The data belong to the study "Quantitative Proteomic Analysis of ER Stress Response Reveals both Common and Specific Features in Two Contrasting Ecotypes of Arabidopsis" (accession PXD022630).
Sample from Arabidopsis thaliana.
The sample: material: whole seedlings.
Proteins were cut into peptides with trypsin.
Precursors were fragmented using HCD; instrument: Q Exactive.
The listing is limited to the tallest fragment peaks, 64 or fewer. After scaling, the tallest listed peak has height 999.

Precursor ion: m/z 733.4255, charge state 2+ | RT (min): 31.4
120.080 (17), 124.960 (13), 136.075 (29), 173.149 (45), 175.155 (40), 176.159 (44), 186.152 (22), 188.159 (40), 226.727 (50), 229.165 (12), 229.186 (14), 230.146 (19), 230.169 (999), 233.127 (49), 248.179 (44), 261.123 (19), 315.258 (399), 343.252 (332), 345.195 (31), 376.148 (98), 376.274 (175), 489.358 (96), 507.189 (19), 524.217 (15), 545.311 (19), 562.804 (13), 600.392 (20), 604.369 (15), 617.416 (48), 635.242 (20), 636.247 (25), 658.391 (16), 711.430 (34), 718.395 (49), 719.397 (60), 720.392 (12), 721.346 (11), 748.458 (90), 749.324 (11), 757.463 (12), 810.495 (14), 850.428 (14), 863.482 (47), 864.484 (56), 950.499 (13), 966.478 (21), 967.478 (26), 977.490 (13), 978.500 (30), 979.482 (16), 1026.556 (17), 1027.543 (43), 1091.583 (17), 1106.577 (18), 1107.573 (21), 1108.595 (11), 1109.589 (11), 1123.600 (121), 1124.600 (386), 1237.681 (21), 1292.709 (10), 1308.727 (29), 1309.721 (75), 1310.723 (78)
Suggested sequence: [TMT6plex]-IPYDMQLK[TMT6plex]
Probability correct: 99%
Calculated mass: 1464.8416 Da
Precursor mass error: -3.5 ppm
Share of listed intensity explained: 62%
Bond coverage: 6 of 7
Protein: Cytochrome f (petA, P56771)
Organism: Arabidopsis thaliana
Order not fixed by the main ion series: P2-Y3
Peak labels:
120.080 17 n/a
124.960 13 n/a
136.075 29 imm(Y)
173.149 45 n/a
175.155 40 n/a
176.159 44 n/a
186.152 22 n/a
188.159 40 n/a
226.727 50 n/a
229.165 12 n/a
229.186 14 n/a
230.146 19 n/a
230.169 999 cleaved tag
233.127 49 n/a
248.179 44 n/a
261.123 19 n/a
315.258 399 a1
343.252 332 b1
345.195 31 n/a
376.148 98 internal-PYD
376.274 175 y1
489.358 96 y2
507.189 19 internal-PYDM
524.217 15 n/a
545.311 19 n/a
562.804 13 n/a
600.392 20 y3-NH3
604.369 15 n/a
617.416 48 y3
635.242 20 internal-PYDMQ
636.247 25 n/a
658.391 16 n/a
711.430 34 n/a
718.395 49 b4
719.397 60 n/a
720.392 12 n/a
721.346 11 n/a
748.458 90 y4
749.324 11 n/a
757.463 12 n/a
810.495 14 n/a
850.428 14 n/a
863.482 47 y5
864.484 56 n/a
950.499 13 n/a
966.478 21 n/a
967.478 26 n/a
977.490 13 b6
978.500 30 n/a
979.482 16 n/a
1026.556 17 n/a
1027.543 43 n/a
1091.583 17 n/a
1106.577 18 y7-NH3
1107.573 21 y7-NH3 M+1
1108.595 11 n/a
1109.589 11 n/a
1123.600 121 y7
1124.600 386 n/a
1237.681 21 n/a
1292.709 10 n/a
1308.727 29 n/a
1309.721 75 n/a
1310.723 78 n/a